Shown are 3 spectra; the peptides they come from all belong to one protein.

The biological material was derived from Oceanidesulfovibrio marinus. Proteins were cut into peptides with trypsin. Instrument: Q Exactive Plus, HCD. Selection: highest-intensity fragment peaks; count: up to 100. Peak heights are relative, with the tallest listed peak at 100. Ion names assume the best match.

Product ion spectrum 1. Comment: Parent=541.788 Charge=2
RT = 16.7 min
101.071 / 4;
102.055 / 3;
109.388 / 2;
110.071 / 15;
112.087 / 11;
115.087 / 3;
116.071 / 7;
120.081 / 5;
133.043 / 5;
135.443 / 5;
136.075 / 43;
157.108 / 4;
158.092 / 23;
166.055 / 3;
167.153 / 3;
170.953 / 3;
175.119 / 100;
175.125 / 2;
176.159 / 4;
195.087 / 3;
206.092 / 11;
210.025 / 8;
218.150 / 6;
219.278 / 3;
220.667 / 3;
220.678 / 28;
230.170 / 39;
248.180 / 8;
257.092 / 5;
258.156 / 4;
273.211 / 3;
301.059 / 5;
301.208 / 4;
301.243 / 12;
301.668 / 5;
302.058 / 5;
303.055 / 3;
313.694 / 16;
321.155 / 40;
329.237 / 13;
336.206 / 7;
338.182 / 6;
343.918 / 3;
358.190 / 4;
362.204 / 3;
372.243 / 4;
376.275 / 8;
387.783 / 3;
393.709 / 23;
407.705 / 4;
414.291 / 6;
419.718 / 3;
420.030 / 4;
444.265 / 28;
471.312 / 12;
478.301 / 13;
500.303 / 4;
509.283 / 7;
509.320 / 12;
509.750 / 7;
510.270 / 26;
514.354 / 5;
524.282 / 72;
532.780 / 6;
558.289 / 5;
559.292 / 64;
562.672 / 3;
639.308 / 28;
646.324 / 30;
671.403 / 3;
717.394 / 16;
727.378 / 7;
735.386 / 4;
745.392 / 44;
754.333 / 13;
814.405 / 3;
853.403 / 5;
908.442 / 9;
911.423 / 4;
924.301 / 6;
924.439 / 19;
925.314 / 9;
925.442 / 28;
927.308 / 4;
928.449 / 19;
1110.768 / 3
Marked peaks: y1 175.12, y4 524.28, b3 559.29, b5 745.39, imm Y 136.08, y2-NH3 321.16, whole tag 230.17, b4 646.32, b2 444.27, y5 639.31, y1-NH3 158.09, a5 717.39, b1 329.24, y6 754.33, a1 301.24, imm R-NH3 112.09, b5-H2O 727.38, prec-H2O^2 532.78, y2 338.18, y1-H2O 157.11
Shortlist: {"(+229.16)-VDDSVYR": "99%"}

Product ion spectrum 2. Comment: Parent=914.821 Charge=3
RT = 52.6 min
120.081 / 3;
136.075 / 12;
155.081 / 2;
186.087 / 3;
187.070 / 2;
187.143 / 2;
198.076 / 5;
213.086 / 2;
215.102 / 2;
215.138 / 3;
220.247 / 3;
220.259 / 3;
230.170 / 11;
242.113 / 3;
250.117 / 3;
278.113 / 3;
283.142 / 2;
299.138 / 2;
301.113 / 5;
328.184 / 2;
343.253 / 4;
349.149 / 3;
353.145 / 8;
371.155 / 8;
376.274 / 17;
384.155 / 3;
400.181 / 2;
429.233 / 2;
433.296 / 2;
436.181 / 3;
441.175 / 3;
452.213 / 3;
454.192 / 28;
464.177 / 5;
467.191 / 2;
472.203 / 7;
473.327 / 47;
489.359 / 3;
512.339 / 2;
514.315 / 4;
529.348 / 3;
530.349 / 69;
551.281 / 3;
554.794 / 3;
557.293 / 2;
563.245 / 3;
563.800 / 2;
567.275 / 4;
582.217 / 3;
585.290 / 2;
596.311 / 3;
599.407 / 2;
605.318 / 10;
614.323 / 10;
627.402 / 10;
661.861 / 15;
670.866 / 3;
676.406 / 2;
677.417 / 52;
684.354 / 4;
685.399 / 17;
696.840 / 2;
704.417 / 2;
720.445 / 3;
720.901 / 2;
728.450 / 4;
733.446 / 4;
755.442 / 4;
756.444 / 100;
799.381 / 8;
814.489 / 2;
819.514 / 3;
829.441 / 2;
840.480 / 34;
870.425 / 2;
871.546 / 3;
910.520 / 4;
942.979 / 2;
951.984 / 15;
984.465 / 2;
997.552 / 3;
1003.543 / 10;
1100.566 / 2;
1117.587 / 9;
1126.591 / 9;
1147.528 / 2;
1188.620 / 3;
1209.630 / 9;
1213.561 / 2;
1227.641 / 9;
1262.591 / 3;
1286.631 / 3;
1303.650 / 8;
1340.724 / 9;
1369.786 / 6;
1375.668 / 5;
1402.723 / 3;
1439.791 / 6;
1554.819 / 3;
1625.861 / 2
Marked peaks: b5 756.44, y3 530.35, y4 677.42, y2 473.33, y5 840.48, y1 376.27, imm Y 136.08, whole tag 230.17, b4 627.40, y6 1003.54, b10 1227.64, b10-H2O 1209.63, y7 1117.59, b9 1126.59, b11 1340.72, y9 1303.65, EPGS internal 371.16, PGSET internal 472.20, b12 1439.79, DANY internal 464.18, DAN internal 301.11, b1 343.25, b7 910.52, b3 514.32, a5 728.45, NY internal 278.11, NY-CO internal 250.12, TL internal 215.14, b13 1554.82, NYY internal 441.18, y10 1402.72, y8 1188.62, b8 997.55, AN internal 186.09, imm F 120.08, PGS internal 242.11, y9-NH3 1286.63, ANY internal 349.15, VD internal 215.10, PGSETL internal 585.29, PG internal 155.08, LVD internal 328.18, TL-CO internal 187.14, DA internal 187.07, y3-H2O 512.34, b14 1625.86, VDAN internal 400.18, y7-NH3 1100.57, a4 599.41, TLVD internal 429.23
Shortlist: {"(+229.16)-LGNLEPGSETLVDANYYFGPK(+229.16)": "99%"}

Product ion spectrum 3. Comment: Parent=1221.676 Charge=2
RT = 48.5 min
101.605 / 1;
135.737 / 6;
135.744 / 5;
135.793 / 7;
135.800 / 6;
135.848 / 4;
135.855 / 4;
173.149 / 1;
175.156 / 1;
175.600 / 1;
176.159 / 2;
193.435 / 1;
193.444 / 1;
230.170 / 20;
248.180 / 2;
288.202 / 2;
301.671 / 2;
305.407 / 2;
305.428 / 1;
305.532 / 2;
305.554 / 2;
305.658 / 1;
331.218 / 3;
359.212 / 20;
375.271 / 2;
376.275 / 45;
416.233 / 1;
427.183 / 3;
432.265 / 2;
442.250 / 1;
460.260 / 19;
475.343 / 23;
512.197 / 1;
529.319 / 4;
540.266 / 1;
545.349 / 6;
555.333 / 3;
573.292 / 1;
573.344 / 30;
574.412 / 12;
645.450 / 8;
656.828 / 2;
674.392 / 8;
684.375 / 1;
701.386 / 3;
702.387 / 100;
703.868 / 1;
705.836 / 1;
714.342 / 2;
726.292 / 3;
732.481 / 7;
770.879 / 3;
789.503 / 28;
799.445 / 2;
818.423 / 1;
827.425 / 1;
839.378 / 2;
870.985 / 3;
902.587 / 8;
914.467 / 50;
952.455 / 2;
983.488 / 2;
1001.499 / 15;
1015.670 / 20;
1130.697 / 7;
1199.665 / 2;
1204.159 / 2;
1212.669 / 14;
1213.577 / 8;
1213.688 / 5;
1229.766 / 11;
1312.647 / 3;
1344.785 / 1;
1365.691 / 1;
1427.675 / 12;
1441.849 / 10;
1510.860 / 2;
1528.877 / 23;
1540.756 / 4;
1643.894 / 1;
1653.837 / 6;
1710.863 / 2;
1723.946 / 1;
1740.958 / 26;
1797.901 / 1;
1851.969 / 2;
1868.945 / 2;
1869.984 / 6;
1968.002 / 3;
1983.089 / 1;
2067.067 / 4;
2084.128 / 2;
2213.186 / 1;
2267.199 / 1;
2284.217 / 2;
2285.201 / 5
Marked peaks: b4 702.39, b6 914.47, y1 376.28, b3 573.34, y6 789.50, y15 1740.96, y2 475.34, y13 1528.88, b1 359.21, y8 1015.67, whole tag 230.17, b2 460.26, b7 1001.50, prec-H2O^2 1212.67, y3 574.41, b11 1427.68, y10 1229.77, y12 1441.85, b9 1213.58, y7 902.59, y4 645.45, a4 674.39, y9 1130.70, y5 732.48, y16 1869.98, a3 545.35, b13 1653.84, b12 1540.76, b18 2067.07, b3-H2O 555.33, PDVD internal 427.18, b10 1312.65, a1 331.22, b17 1968.00, y15^2 870.99, b5 799.45, b7-H2O 983.49, a2 432.27, y18 2084.13, b14 1710.86, y13-H2O 1510.86, b16 1868.95, b15 1797.90, y17 1983.09, y11 1344.79, b4-H2O 684.38, y14 1643.89, PDVDL internal 540.27, b2-H2O 442.25, PDSPD internal 512.20, y15-NH3 1723.95
Shortlist: {"(+229.16)-ETIEPDSPDVDLIGSAVVK(+229.16)": "99%"}

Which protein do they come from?
Membrane protein insertase YidC (yidC, A0A6P1ZLU5).

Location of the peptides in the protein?
ETIEPDSPDVDLIGSAVVK (103-121), VDDSVYR (286-292), LGNLEPGSETLVDANYYFGPK (299-319).

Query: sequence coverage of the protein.
9% (47 of 549 residues).